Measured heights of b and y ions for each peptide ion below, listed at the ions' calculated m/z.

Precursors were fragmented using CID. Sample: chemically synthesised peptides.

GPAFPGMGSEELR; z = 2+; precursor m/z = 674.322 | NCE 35
226.119	30	b3
288.203	20	y2
373.187	154	b4
411.195	1	y7^2+
417.246	7	y3
470.240	22	b5
488.232	74	y9^2+
527.261	12	b6
546.288	4	y4
561.766	118	y10^2+
597.285	2	y11^2+
633.320	11	y5
645.811	5	y12^2+
658.302	36	b7
690.342	57	y6
715.323	7	b8
802.355	2	b9
821.382	19	y7
878.404	44	y8
931.398	5	b10
975.456	999	y9
1060.440	21	b11
1122.525	35	y10
1173.525	9	b12
1193.562	15	y11

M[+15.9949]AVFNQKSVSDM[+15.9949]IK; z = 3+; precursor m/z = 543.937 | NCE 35
204.120	1	y3^2+
219.080	121	b2
260.197	5	y2
261.633	4	y4^2+
305.149	11	y5^2+
318.148	197	b3
354.683	7	y6^2+
398.199	24	y7^2+
407.232	60	y3
418.210	17	b7^2+
462.247	82	y8^2+
465.217	30	b4
511.260	46	b9^2+
522.259	51	y4
526.276	52	y9^2+
579.260	16	b5
609.291	270	y5
612.290	19	b11^2+
656.832	727	y11^2+
685.808	12	b12^2+
706.366	999	y12^2+
707.318	142	b6
708.360	105	y6
741.885	122	y13^2+
742.350	153	b13^2+
795.392	187	y7
835.413	15	b7
922.445	9	b8
923.487	16	y8
1021.514	1	b9
1051.545	1	y9
1108.546	1	b10
1165.588	1	y10
1370.608	1	b12

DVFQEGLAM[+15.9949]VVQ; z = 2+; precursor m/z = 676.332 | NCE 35
215.103	27	b2
246.145	37	y2
345.213	43	y3
362.171	176	b3
490.230	130	b4
492.249	112	y4
563.286	490	y5
619.272	516	b5
676.294	4	b6
676.370	4	y6
733.391	135	y7
789.378	744	b7
860.415	282	b8
862.434	161	y8
990.492	195	y9
1007.450	254	b9
1106.519	481	b10
1137.561	11	y10
1205.587	999	b11
1236.629	96	y11

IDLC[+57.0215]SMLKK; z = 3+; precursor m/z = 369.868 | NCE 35
138.108	1	y2^2+
147.113	10	y1
229.118	89	b2
260.170	9	y4^2+
275.208	3	y2
303.686	5	y5^2+
342.202	57	b3
383.701	53	y6^2+
388.292	17	y3
440.243	606	y7^2+
481.246	3	b8^2+
497.757	999	y8^2+
502.233	5	b4
519.332	6	y4
589.265	8	b5
606.364	13	y5
720.305	4	b6
766.395	5	y6
833.390	1	b7

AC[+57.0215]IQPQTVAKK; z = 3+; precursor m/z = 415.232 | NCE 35
138.108	2	y2^2+
147.113	7	y1
223.160	1	y4^2+
232.075	212	b2
273.684	5	y5^2+
275.208	4	y2
337.713	3	y6^2+
345.159	42	b3
346.245	30	y3
386.240	88	y7^2+
445.313	22	y4
450.269	48	y8^2+
473.218	34	b4
506.811	999	y9^2+
546.361	57	y5
570.270	2	b5
586.826	160	y10^2+
674.420	1	y6
698.329	5	b6
771.472	90	y7
799.377	2	b7
898.445	1	b8
899.531	2	y8

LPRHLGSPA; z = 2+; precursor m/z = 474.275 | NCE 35
187.108	999	y2
211.144	17	b2
252.656	3	b4^2+
274.140	145	y3
291.156	1	y6^2+
309.198	14	b5^2+
331.161	36	y4
337.708	42	b6^2+
367.245	95	b3
369.206	24	y7^2+
381.224	211	b7^2+
417.733	459	y8^2+
429.751	252	b8^2+
444.245	75	y5
504.304	234	b4
581.304	85	y6
617.388	426	b5
674.410	284	b6
737.405	70	y7
761.442	936	b7
834.458	58	y8
858.494	1	b8

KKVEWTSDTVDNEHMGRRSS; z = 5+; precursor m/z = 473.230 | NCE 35
162.441	1	b4^3+
169.100	4	y4^3+
175.095	6	y3^2+
188.107	3	y5^3+
193.082	1	y2
224.467	2	b5^3+
231.787	2	y6^3+
243.158	7	b4^2+
253.146	6	y4^2+
257.197	4	b2
258.150	4	b6^3+
277.473	27	y7^3+
281.656	5	y5^2+
287.161	4	b7^3+
320.487	7	y8^3+
325.503	8	b8^3+
336.197	24	b5^2+
347.177	38	y6^2+
349.183	9	y3
356.266	31	b3
358.502	157	y9^3+
386.721	52	b6^2+
392.208	20	b10^3+
396.844	156	y10^3+
415.706	117	y7^2+
430.237	135	b7^2+
430.551	135	b11^3+
463.549	103	y12^3+
468.565	2	b12^3+
480.227	41	y8^2+
485.308	28	b4
487.751	91	b8^2+
505.284	10	y4
511.579	26	b13^3+
530.902	314	y14^3+
537.249	210	y9^2+
538.275	401	b9^2+
557.265	19	b14^3+
562.306	24	y5
564.585	131	y15^3+
587.809	64	b10^2+
594.762	999	y10^2+
626.611	27	y16^3+
644.297	196	y11^2+
645.322	230	b11^2+
669.626	5	y17^3+
671.388	20	b5
693.346	5	y6
694.820	129	y12^2+
702.344	15	b12^2+
702.648	15	y18^3+
745.347	5	y19^3+
752.334	52	y13^2+
766.865	8	b13^2+
772.435	10	b6
795.850	17	y14^2+
830.405	3	y7
835.394	1	b14^2+
846.374	4	y15^2+
859.467	2	b7
929.425	4	b16^2+
939.413	1	y16^2+
959.448	2	y8
974.494	2	b8
1003.935	1	y17^2+
1007.476	1	b17^2+
1073.490	1	y9
1075.542	1	b9
1129.043	1	b19^2+

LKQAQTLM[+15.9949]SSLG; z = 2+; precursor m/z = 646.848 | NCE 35
189.123	52	y2
242.186	110	b2
276.155	37	y3
363.187	144	y4
370.245	63	b3
392.240	3	b7^2+
441.282	159	b4
465.758	83	b8^2+
509.273	65	b9^2+
510.223	349	y5
552.790	430	b10^2+
569.341	742	b5
590.306	35	y11^2+
609.332	999	b11^2+
623.307	217	y6
670.388	202	b6
724.355	438	y7
783.472	490	b7
852.413	170	y8
923.450	78	y9
930.508	504	b8
1017.540	151	b9
1051.509	215	y10
1104.572	305	b10
1179.604	4	y11

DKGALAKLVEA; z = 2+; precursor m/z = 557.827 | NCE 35
219.098	104	y2
243.140	9	b5^2+
244.129	147	b2
278.658	2	b6^2+
280.176	4	y5^2+
301.151	38	b3
315.695	17	y6^2+
318.166	58	y3
342.706	45	b7^2+
372.188	160	b4
372.237	160	y7^2+
399.248	42	b8^2+
407.755	15	y8^2+
431.250	49	y4
436.266	5	y9^2+
448.782	106	b9^2+
485.272	324	b5
500.314	790	y10^2+
513.303	492	b10^2+
556.309	19	b6
559.345	57	y5
630.382	516	y6
684.404	162	b7
743.466	473	y7
797.488	200	b8
814.503	175	y8
871.525	999	y9
896.556	965	b9
1025.599	24	b10

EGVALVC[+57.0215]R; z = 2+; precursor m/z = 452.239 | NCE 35
175.119	47	y1
187.071	32	b2
274.155	3	y4^2+
286.140	71	b3
309.673	23	y5^2+
335.150	368	y2
357.177	29	b4
359.207	30	y6^2+
387.718	4	y7^2+
434.218	999	y3
470.261	51	b5
547.302	281	y4
569.329	24	b6
618.339	265	y5
717.408	15	y6
729.360	10	b7
774.429	2	y7